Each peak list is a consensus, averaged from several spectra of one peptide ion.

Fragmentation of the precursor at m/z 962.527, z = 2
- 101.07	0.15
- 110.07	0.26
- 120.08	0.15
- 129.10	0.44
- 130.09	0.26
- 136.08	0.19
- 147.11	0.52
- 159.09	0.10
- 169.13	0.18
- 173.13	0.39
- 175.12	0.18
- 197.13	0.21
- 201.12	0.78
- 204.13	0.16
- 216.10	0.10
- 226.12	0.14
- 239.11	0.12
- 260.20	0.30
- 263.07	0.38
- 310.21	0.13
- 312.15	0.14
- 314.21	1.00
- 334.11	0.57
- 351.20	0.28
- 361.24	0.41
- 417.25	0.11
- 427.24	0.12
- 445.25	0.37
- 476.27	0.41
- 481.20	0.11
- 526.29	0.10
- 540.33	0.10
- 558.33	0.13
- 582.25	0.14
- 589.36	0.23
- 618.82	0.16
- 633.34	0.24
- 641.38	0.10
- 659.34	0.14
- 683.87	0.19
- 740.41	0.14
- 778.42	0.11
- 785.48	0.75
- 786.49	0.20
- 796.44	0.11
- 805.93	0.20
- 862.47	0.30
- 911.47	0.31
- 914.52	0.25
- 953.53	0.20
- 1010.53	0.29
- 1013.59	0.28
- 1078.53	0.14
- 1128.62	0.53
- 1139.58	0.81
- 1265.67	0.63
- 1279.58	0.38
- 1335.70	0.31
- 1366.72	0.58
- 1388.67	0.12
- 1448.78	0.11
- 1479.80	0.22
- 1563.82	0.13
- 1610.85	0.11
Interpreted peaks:
m/z 314.21: b3
m/z 1139.58: b10
m/z 201.12: b2
m/z 785.48: y7
m/z 1265.67: y11
m/z 1366.72: y12
m/z 1128.62: y10
m/z 147.11: y1
m/z 129.10: y1-H2O
m/z 361.24: y3
m/z 476.27: y4
m/z 173.13: a2
m/z 445.25: b4
m/z 911.47: b8
m/z 1335.70: b12
m/z 862.47: y15 2+
m/z 260.20: y2
m/z 1010.53: b9
m/z 1013.59: y9
m/z 110.07: imm H
m/z 130.09: y1-NH3
m/z 914.52: y8
m/z 633.34: y11 2+
m/z 589.36: y5
m/z 1479.80: y13
m/z 197.13: internal PV
m/z 786.49: y7 isotope
m/z 805.93: y14 2+
m/z 953.53: prec-H2O 2+
m/z 683.87: y12 2+
m/z 169.13: internal PV-CO
m/z 618.82: b11 2+
m/z 740.41: y13 2+
m/z 659.34: b12-H2O 2+
m/z 310.21: internal PVI
m/z 1563.82: b14
m/z 558.33: b5
m/z 239.11: internal TH
m/z 427.24: b4-H2O
m/z 417.25: a4
m/z 1448.78: b13
m/z 1610.85: y14
m/z 778.42: b7-H2O
m/z 796.44: b7
m/z 481.20: internal HDVE
m/z 526.29: internal PVIDT
m/z 540.33: b5-H2O
Shortlist:
* TVLMLTHDVEPVIDTLK (confidence 0.99)
Monoisotopic mass: 1923.0387 Da
Share of listed intensity explained: 80%
Bond coverage: 15 of 16

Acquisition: The analysed material came from Escherichia coli. The experiment used HCD for fragmentation.